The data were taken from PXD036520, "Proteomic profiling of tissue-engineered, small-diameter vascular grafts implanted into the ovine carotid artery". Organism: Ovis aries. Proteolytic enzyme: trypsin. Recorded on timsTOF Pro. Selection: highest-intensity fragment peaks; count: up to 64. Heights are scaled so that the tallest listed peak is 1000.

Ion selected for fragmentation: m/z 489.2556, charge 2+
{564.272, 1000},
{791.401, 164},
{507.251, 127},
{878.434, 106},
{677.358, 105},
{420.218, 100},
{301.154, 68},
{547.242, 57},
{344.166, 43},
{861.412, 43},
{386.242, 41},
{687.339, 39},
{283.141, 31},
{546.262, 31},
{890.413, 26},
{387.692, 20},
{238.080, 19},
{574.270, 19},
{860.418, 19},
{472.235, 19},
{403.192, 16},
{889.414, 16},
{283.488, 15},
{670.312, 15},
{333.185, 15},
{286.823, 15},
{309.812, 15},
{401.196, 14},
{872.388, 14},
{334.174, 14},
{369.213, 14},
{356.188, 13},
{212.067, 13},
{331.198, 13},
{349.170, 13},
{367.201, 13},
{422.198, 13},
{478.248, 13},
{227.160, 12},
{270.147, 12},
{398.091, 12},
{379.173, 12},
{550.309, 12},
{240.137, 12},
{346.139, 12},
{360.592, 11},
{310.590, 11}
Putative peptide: VSNIGSSSAR
Match probability: 0.99
Formula: C38H68N14O16 | Theoretical neutral mass: 976.4938 Da | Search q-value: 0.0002 | Observed mass: 976.497 Da | Residues whose order the peaks leave open: S8-R10
Assigned peaks: y3 (333.185) | y4 (420.218) | y5 (507.251) | y6 (564.272) | y7 (677.358) | y8 (791.401) | y9 (878.434) | b3 (301.154) | y4-NH3 (403.192) | y6-H2O (546.262) | y6-NH3 (547.242) | y8-NH3^2+ (387.692) | y9-H2O (860.418) | y9-NH3 (861.412) | b3-H2O (283.141)